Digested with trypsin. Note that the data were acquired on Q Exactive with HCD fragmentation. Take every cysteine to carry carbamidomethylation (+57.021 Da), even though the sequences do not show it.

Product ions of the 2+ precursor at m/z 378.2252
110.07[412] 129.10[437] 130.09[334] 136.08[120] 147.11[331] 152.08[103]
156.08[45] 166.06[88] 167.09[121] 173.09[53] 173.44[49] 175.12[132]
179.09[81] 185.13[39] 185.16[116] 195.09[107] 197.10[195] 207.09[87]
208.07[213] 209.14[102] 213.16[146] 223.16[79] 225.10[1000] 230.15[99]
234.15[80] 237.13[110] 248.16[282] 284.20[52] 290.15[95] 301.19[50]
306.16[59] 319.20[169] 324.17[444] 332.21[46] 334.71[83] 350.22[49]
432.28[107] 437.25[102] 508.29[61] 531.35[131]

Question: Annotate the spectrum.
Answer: 147.11 y1 | 248.16 y2 | 319.20 y3 | 432.28 y4 | 531.35 y5 | 334.71 y6^2+ | 225.10 b2 | 324.17 b3 | 437.25 b4 | 508.29 b5 | 129.10 y1-H2O | 130.09 y1-NH3 | 230.15 y2-H2O | 301.19 y3-H2O | 207.09 b2-H2O | 306.16 b3-H2O | 197.10 a2 | 173.09 AT internal | 185.13 LA internal | 185.16 VL-CO internal | 209.14 HV-CO internal | 213.16 VL internal | 237.13 HV internal | 284.20 VLA internal | 350.22 HVL internal | 110.07 imm. H

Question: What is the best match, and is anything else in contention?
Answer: SHVLATK
Confidence: near certain, 99%
Not ruled out: n/a